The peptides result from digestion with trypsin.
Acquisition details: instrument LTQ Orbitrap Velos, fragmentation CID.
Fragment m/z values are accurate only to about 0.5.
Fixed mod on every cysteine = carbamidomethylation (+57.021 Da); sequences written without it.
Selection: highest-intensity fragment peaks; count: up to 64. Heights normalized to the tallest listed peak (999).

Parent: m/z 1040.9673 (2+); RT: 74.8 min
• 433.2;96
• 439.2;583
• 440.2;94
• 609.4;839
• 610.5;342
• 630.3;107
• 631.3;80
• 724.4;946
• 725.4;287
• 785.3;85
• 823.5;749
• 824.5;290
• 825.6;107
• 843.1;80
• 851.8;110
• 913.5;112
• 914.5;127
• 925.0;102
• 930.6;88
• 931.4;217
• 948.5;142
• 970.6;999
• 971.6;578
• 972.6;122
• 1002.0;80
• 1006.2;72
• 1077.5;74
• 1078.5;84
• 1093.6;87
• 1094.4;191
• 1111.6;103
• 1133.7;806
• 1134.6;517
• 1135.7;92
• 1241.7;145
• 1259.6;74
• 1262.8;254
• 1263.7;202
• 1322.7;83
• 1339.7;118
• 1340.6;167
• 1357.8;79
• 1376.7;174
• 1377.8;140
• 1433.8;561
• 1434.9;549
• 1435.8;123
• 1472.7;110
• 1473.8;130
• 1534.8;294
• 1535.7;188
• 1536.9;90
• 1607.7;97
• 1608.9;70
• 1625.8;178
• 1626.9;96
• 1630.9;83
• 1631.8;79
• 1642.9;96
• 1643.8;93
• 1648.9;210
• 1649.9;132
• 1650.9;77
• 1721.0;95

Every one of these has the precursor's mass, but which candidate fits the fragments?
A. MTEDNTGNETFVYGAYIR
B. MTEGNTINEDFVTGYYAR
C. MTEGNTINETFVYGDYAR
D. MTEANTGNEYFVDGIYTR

Option: D; peptide: MTEANTGNEYFVDGIYTR. Per candidate, the matched b and y ions number 5 for A, 3 for B, 4 for C and 19 for D.

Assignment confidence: very high
Fragment annotation: 433.2 is b4, 439.2 is y3, 440.2 is y3+i, 609.4 is y5, 610.5 is y5+i, 630.3 is b6-H2O, 724.4 is y6, 725.4 is y6+i, 823.5 is y7, 824.5 is y7+i, 925.0 is y16(2+), 931.4 is b9-NH3, 948.5 is b9, 970.6 is y8, 971.6 is y8+i, 1093.6 is b10-H2O, 1094.4 is b10-NH3, 1111.6 is b10, 1133.7 is y9, 1134.6 is y9+i, 1262.8 is y10, 1263.7 is y10+i, 1339.7 is b12-H2O, 1340.6 is b12-NH3, 1357.8 is b12, 1376.7 is y11, 1377.8 is y11+i, 1433.8 is y12, 1434.9 is y12+i, 1472.7 is b13, 1534.8 is y13, 1535.7 is y13+i, 1625.8 is b15-NH3, 1626.9 is b15-NH3+i, 1642.9 is b15, 1643.8 is b15+i, 1648.9 is y14, 1649.9 is y14+i